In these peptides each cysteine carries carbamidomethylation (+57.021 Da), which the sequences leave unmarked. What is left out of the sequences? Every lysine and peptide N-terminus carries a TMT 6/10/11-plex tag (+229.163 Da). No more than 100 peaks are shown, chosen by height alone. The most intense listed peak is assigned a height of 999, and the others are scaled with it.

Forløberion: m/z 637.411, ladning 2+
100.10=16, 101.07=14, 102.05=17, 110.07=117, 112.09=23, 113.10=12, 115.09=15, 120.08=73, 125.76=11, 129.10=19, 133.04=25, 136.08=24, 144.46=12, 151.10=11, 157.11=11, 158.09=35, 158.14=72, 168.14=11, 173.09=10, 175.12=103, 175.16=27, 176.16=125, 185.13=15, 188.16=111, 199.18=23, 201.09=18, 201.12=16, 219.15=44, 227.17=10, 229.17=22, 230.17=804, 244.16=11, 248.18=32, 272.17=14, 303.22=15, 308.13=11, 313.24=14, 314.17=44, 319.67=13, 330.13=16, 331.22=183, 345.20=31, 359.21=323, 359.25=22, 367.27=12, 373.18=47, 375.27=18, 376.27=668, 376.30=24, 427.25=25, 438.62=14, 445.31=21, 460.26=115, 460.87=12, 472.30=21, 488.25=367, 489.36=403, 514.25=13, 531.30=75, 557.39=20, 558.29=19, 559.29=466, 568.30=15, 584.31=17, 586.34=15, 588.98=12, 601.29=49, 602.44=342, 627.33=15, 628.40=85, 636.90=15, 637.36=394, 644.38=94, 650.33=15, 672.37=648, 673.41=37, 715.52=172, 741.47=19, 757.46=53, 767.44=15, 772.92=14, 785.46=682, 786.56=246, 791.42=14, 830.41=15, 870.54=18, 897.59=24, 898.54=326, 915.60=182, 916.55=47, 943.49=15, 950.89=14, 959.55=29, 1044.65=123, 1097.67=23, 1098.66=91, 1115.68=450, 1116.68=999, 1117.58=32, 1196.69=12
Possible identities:
1. EEALLIK: firm, 99%
Formula: C53[13C]8H106N10[15N]2O16
Calculated monoisotopic mass: 1272.8059 Da
Share of listed intensity explained: 63%
Protein: Adenylate kinase 7 (NEMVEDRAFT_v1g170937, A7SIC3)
Taxon: Nematostella vectensis
Precursor neutral mass: 1272.807 Da
Order taken from the database: none
Assignments: 230.17 cleaved tag | 785.46 b5+ | 376.27 y1+ | 672.37 b4+ | 559.29 b3+ | 489.36 y2+ | 488.25 b2+ | 602.44 y3+ | 898.54 b6+ | 359.21 b1+ | 786.56 y5+ | 331.22 a1+ | 915.60 y6+ | 715.52 y4+ | 460.26 a2+ | 644.38 a4+ | 628.40 precursor-H2O++ | 531.30 a3+ | 757.46 a5+ | 314.17 int EAL | 427.25 int EALL | 897.59 y6-H2O+ | 199.18 int LL-CO | 359.25 y1-NH3+ | 870.54 a6+ | 201.09 int EA | 102.05 imm. E | 185.13 int AL | 767.44 b5-H2O+ | 227.17 int LL | 173.09 int EA-CO

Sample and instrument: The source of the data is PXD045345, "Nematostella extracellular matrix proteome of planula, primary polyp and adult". The sample was sourced from Nematostella vectensis. Recorded for this sample: material: decellularized mesoglea (extracellular matrix). The enzyme used for digestion was trypsin. Instrument | Q Exactive.